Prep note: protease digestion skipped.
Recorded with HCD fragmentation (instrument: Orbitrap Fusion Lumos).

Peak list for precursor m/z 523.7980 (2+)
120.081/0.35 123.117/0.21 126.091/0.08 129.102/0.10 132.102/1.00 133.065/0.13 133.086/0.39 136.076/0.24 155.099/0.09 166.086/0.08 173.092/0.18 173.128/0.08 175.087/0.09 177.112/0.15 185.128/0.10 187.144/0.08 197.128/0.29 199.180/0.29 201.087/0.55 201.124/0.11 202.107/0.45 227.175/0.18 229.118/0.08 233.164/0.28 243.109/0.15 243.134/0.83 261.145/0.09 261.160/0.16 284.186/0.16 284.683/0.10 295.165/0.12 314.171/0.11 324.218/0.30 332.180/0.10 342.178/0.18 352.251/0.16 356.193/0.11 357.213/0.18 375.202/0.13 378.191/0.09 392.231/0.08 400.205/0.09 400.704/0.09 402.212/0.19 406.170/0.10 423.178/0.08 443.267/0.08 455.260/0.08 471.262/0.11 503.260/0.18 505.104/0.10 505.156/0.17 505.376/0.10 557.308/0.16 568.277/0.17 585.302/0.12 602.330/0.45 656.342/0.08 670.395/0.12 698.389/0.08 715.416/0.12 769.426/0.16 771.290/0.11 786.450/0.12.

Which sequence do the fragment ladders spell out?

Precursor (2+) at m/z 523.7980: neutral mass 1045.581 Da.

y-ion series, C-terminus onward, starting at 19.018 (water plus a proton):
y1 132.102: +113.084 = L/I
y2 261.145: +129.043 = E
y3 332.180: +71.035 = A
From the end of the y ladder to the whole peptide (MH+): 714.41 = a stretch that the mass alone does not identify

b series (read from the N-terminus; start 1.007, a proton):
b2 261.160: +260.153 = a gap (could be F + L/I, in either order)
b3 375.202: +114.042 = N
b4 503.260: +128.058 = Q
b5 602.330: +99.070 = V
b6 715.416: +113.086 = L/I
b7 786.450: +71.034 = A
Delta mass, final b ion to full peptide (MH+ minus water): 242.13 = a gap (could be E + L/I, or K + N, in either order)

That gives [260.153]NQVLAEL; these steps do not settle the rest. L = Leu or Ile.

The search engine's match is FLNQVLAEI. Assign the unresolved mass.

FL accounts for the 260.153 gap (calc. 260.152).
The whole peptide comes to 1045.581 Da, against 1045.581 measured.

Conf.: firm
Ion assignments: 132.102 y1, 261.145 y2, 332.180 y3, 261.160 b2, 375.202 b3, 503.260 b4, 602.330 b5, 715.416 b6, 786.450 b7, 243.134 y2-H2O, 314.171 y3-H2O, 585.302 b5-NH3, 698.389 b6-NH3, 769.426 b7-NH3, 233.164 a2, 342.178 NQV internal, 356.193 LNQ internal, 455.260 LNQV internal, 120.081 Imm-F